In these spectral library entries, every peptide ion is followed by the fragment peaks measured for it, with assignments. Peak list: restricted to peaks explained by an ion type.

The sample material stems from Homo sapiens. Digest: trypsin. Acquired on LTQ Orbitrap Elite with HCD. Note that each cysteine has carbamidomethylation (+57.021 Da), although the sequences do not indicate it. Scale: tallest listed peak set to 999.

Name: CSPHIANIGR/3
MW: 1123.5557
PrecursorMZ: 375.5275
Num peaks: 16
110.071 999 Imm-H
133.043 517 a(1)
175.119 588 y(1)
207.124 349 int PH-28
215.114 221 y(2)-17
220.076 236 a(2)
223.156 430 int HI-28
232.141 379 y(2)
235.119 377 int PH
251.151 145 int HI
345.224 152 y(3)
442.242 267 y(4)-17
459.270 501 y(4)
482.182 399 b(4)
530.305 886 y(5)
643.389 635 y(6)
ID confidence: secure, 99%